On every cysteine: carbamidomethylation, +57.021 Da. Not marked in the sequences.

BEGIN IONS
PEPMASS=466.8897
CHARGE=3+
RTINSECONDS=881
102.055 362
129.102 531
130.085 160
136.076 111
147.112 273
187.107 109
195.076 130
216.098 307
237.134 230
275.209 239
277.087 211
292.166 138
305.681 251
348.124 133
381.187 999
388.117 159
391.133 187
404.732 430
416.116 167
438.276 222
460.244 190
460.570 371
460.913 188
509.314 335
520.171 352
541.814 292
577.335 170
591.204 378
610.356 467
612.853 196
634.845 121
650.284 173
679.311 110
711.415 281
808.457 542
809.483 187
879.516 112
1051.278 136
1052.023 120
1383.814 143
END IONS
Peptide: NEM(ox)EAPTTAYKK (confidence 0.99)
Elemental formula: C59H95N15O22S; Monoisotopic mass: 1397.6497 Da; Error: -1.7 ppm; Explained intensity: 58%; Bond coverage: 9 of 11; Protein: Hematopoietic lineage cell-specific protein (HCLS1, P14317); Protein positions: 213-224; Observed mass: 1397.647 Da; Residues whose order the peaks leave open: N1-M3
What each peak is: 102.055 -> immonium E | 129.102 -> y1-H2O | 130.085 -> y1-NH3 | 136.076 -> immonium Y | 147.112 -> y1 | 216.098 -> a2 | 275.209 -> y2 | 277.087 -> internal EM(ox) | 292.166 -> internal YK | 305.681 -> y5 2+ | 348.124 -> internal M(ox)EA | 391.133 -> b3 | 404.732 -> y7 2+ | 438.276 -> y3 | 509.314 -> y4 | 520.171 -> b4 | 591.204 -> b5 | 610.356 -> y5 | 711.415 -> y6 | 808.457 -> y7

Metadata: In terms of species, the sample is from Homo sapiens. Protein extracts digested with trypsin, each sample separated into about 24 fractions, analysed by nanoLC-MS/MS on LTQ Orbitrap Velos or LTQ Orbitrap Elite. Fragmentation method: HCD.